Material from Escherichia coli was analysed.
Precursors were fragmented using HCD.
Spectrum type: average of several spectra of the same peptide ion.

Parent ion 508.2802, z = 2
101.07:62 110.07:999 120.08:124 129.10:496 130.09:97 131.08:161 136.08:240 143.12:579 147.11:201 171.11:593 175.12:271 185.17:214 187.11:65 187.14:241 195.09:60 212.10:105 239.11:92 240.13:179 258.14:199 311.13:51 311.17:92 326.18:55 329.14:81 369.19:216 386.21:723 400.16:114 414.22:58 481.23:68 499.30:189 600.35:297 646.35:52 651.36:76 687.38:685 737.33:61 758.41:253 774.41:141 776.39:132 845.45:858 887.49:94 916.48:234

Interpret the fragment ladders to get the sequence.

A precursor at m/z 508.2802 with charge 2+ means a neutral mass of 1014.546 Da.

y series from the C-terminal end, starting value H2O + H+ (19.018):
y1 175.12: +156.10 = R
y3 386.21: +211.09 = tentatively N + P, order unknown
y4 499.30: +113.09 = L/I
y5 600.35: +101.05 = T
y6 687.38: +87.03 = S
y7 758.41: +71.03 = A
y8 845.45: +87.04 = S
y9 916.48: +71.03 = A
Remaining mass between the last y ion and MH+: 99.07 = V

b-ion series, N-terminus onward, starting at 1.007 (a proton):
b2 171.11: +170.10 = tentatively A + V, or G + L/I, order unknown
b3 258.14: +87.03 = S

Result: VASASTL(211.09 Da)R, incomplete where a mass is shown. Mass does not tell L from I, so L stands for either.

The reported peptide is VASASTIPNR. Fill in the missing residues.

The gap of 211.09 is PN, calculated 211.096.
Calculated mass 1014.546 Da; observed 1014.546 Da.

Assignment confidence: 99%
Fragment ions:
- 143.12: a2
- 171.11: b2
- 175.12: y1
- 212.10: PN internal
- 240.13: b3-H2O
- 258.14: b3
- 311.17: b4-H2O
- 369.19: y3-NH3
- 386.21: y3
- 414.22: y8-H2O++
- 499.30: y4
- 600.35: y5
- 687.38: y6
- 758.41: y7
- 845.45: y8
- 916.48: y9